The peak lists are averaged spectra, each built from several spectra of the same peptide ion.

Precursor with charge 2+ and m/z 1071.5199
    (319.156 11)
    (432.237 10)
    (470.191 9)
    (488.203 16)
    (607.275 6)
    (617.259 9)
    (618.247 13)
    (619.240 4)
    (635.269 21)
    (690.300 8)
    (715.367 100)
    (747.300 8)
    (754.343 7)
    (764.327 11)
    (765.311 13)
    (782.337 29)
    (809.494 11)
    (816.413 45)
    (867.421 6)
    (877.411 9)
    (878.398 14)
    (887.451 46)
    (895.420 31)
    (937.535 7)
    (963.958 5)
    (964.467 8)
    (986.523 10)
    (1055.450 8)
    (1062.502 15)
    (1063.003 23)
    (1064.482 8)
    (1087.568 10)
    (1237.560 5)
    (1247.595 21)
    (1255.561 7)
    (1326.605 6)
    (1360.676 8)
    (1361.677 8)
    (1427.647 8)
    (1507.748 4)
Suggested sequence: TNGSQFFIC(cam)TVATPWLDGK
How sure: 99%
Formula: C97H144N24O29S | Share of listed intensity explained: 93% | Source protein: Peptidyl-prolyl cis-trans isomerase (CYP, P21569) | Residues the ladder does not order: T1-N2, G3-Q5, P14-W15, D17-K19
Fragment matches:
- 319.156: y3 +DGK
- 432.237: y4 +L
- 715.367: y6 +PW
- 816.413: y7 +T
- 887.451: y8 +A
- 986.523: y9 +V
- 1087.568: y10 +T
- 1247.595: y11 +C(cam)
- 1360.676: y12 +I
- 1507.748: y13 +F
- 963.958: y17++
- 488.203: b5
- 635.269: b6 +F
- 782.337: b7 +F
- 895.420: b8 +I
- 1055.450: b9 +C(cam)
- 1255.561: b11 +TV
- 1326.605: b12 +A
- 1427.647: b13 +T
- 470.191: b5-H2O
- 617.259: b6-H2O
- 618.247: b6-NH3
- 764.327: b7-H2O
- 765.311: b7-NH3
- 877.411: b8-H2O
- 878.398: b8-NH3
- 1237.560: b11-H2O
- 607.275: a6
- 754.343: a7
- 867.421: a8
- 1062.502: precursor-H2O++
- 1063.003: precursor-NH3++
- 619.240: b6-NH3 13C
- 964.467: y17++ 13C
- 1361.677: y12 13C

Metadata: Origin (species): Zea mays. Fragmentation = CID.